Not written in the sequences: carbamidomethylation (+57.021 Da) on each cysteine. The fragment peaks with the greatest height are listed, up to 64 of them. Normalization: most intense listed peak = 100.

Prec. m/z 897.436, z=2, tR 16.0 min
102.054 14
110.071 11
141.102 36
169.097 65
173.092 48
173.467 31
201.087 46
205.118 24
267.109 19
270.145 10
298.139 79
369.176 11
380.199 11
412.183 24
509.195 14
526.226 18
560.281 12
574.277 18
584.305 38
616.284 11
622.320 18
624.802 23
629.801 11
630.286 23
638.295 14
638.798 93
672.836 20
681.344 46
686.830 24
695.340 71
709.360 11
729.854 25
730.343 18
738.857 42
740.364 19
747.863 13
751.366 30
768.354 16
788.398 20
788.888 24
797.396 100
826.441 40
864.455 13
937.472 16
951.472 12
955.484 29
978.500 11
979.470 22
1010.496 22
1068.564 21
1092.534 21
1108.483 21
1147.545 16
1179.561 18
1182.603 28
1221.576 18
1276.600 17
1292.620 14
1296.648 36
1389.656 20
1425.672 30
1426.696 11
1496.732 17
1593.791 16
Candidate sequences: {"AEPAENNLEK[GG]HELSV": "very high"}
PTMs: a diglycine remnant of ubiquitin on K10; Formula: C75H120N22O29; Calculated mass: 1792.8592 Da; Cleavages seen: 10 of 14; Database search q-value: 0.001; Taxon: Mus musculus; Residues the ladder does not order: A1-E2, H11-L13, S14-V15
Peak annotations:
ion	m/z
Imm-E	102.054
Imm-H	110.071
a2	173.092
b2	201.087
y2	205.118
a3	270.145
b3	298.139
b4	369.176
internal-PAEN	412.183
internal-PAENN	526.226
y5	584.305
y12-NH3(2+)	740.364
y13-H2O(2+)	788.398
y13-NH3(2+)	788.888
y13(2+)	797.396
y6	826.441
y7-H2O	937.472
y7	955.484
y8	1068.564
y9	1182.603
y10	1296.648
y12	1496.732
y13	1593.791

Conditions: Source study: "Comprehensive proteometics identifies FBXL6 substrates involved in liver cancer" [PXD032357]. The sample under study is from Mus musculus. The sample: material: liver tissue; health: tumour-adjacent tissue. The digestion used trypsin. Instrument used: Orbitrap Fusion. Fragmentation used: HCD.